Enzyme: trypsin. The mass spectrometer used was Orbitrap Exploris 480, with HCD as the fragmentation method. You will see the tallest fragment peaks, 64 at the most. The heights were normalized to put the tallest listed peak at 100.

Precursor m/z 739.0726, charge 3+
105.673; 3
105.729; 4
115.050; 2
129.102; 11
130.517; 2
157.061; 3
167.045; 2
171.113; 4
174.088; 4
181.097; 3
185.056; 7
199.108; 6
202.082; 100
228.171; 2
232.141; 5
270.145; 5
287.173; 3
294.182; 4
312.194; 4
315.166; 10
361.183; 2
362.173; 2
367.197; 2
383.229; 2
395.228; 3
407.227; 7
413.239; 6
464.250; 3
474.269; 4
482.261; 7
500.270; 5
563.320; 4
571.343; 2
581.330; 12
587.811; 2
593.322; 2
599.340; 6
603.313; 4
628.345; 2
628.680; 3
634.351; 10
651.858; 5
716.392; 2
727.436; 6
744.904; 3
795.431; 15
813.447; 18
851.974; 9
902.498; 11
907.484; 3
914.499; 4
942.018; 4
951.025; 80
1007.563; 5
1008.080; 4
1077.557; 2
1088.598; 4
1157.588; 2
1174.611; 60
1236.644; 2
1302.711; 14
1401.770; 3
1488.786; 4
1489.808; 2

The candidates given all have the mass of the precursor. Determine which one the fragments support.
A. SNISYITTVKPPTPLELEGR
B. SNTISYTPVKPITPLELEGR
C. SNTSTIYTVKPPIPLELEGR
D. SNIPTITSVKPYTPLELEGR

Selected: D, SNIPTITSVKPYTPLELEGR.

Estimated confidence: 99%
What each peak is:
mz,ion
202.082,b2
951.025,y17++
1174.611,y10
813.447,y7
795.431,y14++
1302.711,y11
902.498,y16++
634.351,y17+++
315.166,b3
851.974,y15++
407.227,y7++
185.056,b2-NH3
199.108,PT internal
599.340,PTITSV internal
413.239,PTIT internal
1007.563,y18++
500.270,PTITS internal
232.141,y2
651.858,y11++
603.313,y5
294.182,IPT-H2O internal
914.499,y8
942.018,y17-H2O++
474.269,y4
312.194,IPT internal
174.088,a2
171.113,PT-CO internal
287.173,a3
181.097,y3++
744.904,y13++
1401.770,y12
716.392,y6
1077.557,y9
362.173,PYT internal
587.811,y10++
228.171,VK internal
361.183,y3
1157.588,y10-NH3